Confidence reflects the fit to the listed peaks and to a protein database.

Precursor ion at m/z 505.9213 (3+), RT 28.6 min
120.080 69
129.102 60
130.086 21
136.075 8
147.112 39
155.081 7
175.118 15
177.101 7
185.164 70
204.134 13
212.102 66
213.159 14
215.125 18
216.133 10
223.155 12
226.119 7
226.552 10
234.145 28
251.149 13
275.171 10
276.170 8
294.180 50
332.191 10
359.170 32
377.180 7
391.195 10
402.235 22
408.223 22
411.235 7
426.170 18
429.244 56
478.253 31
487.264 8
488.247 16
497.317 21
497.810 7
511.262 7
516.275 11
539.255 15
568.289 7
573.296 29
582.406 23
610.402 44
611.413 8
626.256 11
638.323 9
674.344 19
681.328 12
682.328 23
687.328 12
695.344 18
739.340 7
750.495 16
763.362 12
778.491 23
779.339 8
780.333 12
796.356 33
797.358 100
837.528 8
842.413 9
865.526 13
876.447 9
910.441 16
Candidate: NSSHIVGFTGSPGAGK 99%
Modifications: none
Share of listed intensity explained: 33%
Bond coverage: 12 of 15
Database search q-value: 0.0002
Observed mass: 1514.742 Da
Order not shown by the fragments: N1-H4
Annotation: 147.112 (y1), 204.134 (y2), 275.171 (y3), 332.191 (y4), 429.244 (y5), 215.125 (y5++), 516.275 (y6), 573.296 (y7), 674.344 (y8), 426.170 (b4), 539.255 (b5), 638.323 (b6), 695.344 (b7), 842.413 (b8), 129.102 (y1-H2O), 130.086 (y1-NH3), 511.262 (a5), 226.119 (internal-PGA), 120.080 (immonium F)
Probably co-isolated: RIINIPASK (2+, m/z 506.32): 234.145 (y2), 402.235 (y4), 497.317 (b4), 610.402 (b5), 778.491 (b7), 865.526 (b8)

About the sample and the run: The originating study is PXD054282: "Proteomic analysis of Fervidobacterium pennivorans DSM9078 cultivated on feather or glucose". The sample under study is from Fervidobacterium pennivorans DSM 9078. Experimental condition: strain: DSM 9078; genome: CP003260. For digestion, trypsin was used. Instrument of acquisition: Orbitrap Exploris 480.